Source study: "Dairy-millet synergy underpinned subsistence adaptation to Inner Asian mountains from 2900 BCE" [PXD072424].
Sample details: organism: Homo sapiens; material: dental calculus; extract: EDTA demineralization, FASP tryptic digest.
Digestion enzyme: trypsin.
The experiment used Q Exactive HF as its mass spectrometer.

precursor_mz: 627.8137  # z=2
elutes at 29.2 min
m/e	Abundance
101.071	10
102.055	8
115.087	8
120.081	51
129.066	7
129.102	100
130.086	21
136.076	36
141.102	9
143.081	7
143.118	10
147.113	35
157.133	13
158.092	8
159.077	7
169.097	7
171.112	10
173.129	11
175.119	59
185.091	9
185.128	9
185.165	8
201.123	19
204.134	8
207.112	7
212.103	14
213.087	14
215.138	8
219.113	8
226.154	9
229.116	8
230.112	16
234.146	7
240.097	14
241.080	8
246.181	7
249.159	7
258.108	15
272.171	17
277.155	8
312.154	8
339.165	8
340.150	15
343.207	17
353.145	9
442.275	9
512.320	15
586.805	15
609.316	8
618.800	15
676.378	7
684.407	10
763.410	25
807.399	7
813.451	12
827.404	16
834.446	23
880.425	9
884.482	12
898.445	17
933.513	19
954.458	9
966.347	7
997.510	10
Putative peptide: QEVASTM(+15.99)AFVR (probable, 90%)
Mods: oxidation on M7; Chemical formula: C53H87N15O18S; Calculated mass: 1253.6074 Da; Intensity explained: 38%; Bonds covered: 4 of 10; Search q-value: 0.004; Stretches of unproven order: Q1-E2, S5-V10
Identified fragments:
| m/z | ion |
|---|---|
| 101.07 | a1 |
| 102.06 | Imm-E |
| 120.08 | Imm-F |
| 158.09 | y1-NH3 |
| 175.12 | y1 |
| 230.11 | a2 |
| 240.10 | b2-H2O |
| 241.08 | b2-NH3 |
| 258.11 | b2 |
| 339.17 | b3-H2O |
| 340.15 | b3-NH3 |
| 618.80 | precursor-H2O^2+ |
| 676.38 | y6-CH4SO |
| 763.41 | y7-CH4SO |
| 827.40 | y7 |
| 834.45 | y8-CH4SO |
| 880.43 | y8-H2O |
| 898.45 | y8 |
| 933.51 | y9-CH4SO |
| 997.51 | y9 |